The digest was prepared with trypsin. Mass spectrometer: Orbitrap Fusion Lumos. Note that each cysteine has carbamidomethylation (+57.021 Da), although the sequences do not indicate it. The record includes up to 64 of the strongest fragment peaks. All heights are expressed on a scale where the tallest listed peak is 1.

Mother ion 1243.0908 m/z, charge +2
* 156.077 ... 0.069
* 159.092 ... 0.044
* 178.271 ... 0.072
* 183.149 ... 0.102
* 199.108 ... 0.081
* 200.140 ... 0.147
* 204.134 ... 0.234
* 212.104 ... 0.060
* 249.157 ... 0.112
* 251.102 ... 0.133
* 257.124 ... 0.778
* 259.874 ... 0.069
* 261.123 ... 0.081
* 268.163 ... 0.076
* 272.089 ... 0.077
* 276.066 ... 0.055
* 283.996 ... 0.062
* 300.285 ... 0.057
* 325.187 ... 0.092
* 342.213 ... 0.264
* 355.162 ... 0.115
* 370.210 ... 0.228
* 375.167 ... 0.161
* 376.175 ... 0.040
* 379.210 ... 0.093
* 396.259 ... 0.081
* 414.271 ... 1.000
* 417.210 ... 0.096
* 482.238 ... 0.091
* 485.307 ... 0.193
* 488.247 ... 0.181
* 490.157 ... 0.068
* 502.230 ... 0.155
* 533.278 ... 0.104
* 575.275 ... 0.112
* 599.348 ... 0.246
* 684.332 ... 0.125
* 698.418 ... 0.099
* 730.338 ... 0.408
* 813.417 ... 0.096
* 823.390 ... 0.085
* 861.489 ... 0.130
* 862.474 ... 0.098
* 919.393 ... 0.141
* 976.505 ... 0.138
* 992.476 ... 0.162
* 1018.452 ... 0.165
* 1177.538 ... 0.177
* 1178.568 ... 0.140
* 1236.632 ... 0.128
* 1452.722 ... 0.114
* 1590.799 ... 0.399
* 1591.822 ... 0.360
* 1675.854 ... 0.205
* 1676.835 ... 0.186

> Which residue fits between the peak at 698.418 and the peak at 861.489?
Peak-to-peak difference 163.071; matches tyrosine (Y), residue mass 163.063.

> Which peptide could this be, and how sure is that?
AANLYSCDPGAEFLDYVNAPIGK (99%)

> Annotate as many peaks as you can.
204.134 [y2 +GK], 414.271 [y4 +PI], 485.307 [y5 +A], 599.348 [y6 +N], 698.418 [y7 +V], 861.489 [y8 +Y], 976.505 [y9 +D], 1590.799 [y15], 257.124 [b3 +AAN], 370.210 [b4 +L], 533.278 [b5 +Y], 396.259 [y4-H2O], 342.213 [a4], 268.163 [internal PIG], 355.162 [internal PGAE], 502.230 [internal PGAEF]